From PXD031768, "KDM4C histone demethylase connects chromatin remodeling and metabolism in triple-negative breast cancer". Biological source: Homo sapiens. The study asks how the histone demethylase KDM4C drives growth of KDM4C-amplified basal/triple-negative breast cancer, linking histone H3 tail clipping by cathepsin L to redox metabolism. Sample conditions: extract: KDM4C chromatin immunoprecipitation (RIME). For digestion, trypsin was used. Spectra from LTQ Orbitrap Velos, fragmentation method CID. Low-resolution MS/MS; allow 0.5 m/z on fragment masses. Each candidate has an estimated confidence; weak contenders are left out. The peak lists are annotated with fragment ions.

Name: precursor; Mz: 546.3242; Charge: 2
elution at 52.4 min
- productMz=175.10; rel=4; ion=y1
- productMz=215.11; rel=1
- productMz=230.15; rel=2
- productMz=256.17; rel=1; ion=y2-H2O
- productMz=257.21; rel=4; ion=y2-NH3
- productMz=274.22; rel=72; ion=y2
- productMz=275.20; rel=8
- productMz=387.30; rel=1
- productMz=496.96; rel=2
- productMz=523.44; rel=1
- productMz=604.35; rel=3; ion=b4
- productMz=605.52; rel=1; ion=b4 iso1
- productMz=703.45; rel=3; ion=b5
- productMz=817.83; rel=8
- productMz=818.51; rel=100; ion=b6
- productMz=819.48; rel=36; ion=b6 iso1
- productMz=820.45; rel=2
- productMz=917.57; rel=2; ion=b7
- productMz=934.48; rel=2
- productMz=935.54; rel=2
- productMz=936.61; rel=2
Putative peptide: [+229.1629]-GFGLVDVR (0.99)
Calculated mass: 1090.6338 Da; Explained intensity: 88%; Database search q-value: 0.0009; From protein: Disks large homolog 5 (DLG5, Q8TDM6); Location: 904-911; Protein's organism: Homo sapiens